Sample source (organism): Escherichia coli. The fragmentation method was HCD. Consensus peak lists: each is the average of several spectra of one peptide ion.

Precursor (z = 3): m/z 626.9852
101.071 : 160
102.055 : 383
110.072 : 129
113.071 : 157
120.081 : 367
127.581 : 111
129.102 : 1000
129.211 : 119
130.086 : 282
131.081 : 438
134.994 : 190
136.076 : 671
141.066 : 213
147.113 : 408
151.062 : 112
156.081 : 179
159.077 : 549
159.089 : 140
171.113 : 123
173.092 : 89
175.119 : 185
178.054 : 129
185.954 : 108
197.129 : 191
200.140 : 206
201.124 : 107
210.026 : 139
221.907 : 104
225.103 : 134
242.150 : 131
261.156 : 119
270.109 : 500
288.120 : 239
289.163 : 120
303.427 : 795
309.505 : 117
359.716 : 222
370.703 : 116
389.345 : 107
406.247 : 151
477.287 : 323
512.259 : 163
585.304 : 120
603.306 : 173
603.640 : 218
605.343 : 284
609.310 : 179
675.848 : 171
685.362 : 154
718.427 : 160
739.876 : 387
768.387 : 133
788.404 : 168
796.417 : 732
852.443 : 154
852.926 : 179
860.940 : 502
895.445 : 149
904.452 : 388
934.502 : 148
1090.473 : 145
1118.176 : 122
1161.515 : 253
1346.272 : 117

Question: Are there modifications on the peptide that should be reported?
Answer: No reportable modification.

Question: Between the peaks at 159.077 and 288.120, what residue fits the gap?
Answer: Taking the difference yields 129.043, in agreement with glutamate (E), residue mass 129.043.

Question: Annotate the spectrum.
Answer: 147.113 [y1+ +K], 406.247 [y3+ +KM], 477.287 [y4+ +A], 605.343 [y5+ +Q], 718.427 [y6+ +L], 359.716 [y6++], 934.502 [y8+ +TD], 675.848 [y11++ +RME], 739.876 [y12++ +Q], 796.417 [y13++ +L], 860.940 [y14++ +E], 904.452 [y15++ +S], 603.306 [y15+++], 159.077 [b2+ +AS], 288.120 [b3+ +E], 685.362 [b6+ +LQR], 1161.515 [b10+], 129.102 [y1-H2O+], 130.086 [y1-NH3+], 895.445 [y15-H2O++], 141.066 [b2-H2O+], 270.109 [b3-H2O+], 131.081 [a2+], 200.140 [int AK], 242.150 [int LQ], 101.071 [Q immonium], 102.055 [E immonium], 603.640 [y15+++ 13C]

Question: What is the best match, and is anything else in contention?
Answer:
1) ASELQRMETDLQAKMK - 99%